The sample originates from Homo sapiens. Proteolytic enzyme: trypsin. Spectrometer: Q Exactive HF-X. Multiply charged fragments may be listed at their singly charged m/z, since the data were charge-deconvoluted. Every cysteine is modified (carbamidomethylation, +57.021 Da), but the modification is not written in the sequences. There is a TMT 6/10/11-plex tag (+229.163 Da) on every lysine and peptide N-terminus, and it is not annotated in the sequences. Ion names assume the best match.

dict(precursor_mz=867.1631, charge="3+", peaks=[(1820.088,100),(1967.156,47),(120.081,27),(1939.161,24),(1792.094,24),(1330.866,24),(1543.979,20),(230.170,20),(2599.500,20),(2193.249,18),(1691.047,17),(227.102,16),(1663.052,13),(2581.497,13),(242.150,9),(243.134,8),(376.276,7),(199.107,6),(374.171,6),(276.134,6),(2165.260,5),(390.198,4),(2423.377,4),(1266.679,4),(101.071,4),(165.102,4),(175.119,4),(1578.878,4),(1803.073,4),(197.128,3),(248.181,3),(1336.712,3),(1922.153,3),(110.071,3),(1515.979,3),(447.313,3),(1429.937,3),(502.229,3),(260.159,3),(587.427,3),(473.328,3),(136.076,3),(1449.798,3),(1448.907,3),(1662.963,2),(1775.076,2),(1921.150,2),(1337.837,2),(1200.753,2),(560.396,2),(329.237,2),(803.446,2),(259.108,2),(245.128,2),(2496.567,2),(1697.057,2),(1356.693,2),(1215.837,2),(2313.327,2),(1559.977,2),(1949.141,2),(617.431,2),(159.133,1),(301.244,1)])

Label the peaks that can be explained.
1820.088 b10+ | 1967.156 b11+ | 120.081 immonium F | 1939.161 a11+ | 1792.094 a10+ | 1330.866 b6+ | 1543.979 b8+ | 230.170 whole tag | 2193.249 b13+ | 1691.047 b9+ | 227.102 internal PE | 1663.052 a9+ | 242.150 y2-H2O+ | 243.134 y2-NH3+ | 199.107 internal PE-CO | 374.171 internal EFP | 276.134 internal FQ | 2165.260 a13+ | 390.198 y3-NH3+ | 101.071 immonium Q | 1803.073 b10-NH3+ | 1515.979 a8+ | 1429.937 b7+ | 502.229 internal PEFQ | 260.159 y2+ | 587.427 b1+ | 245.128 internal FP | 1215.837 b5+ | 1949.141 b11-H2O+

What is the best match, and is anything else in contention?
#1 KLTGKDVNFEFPEFQL | 99%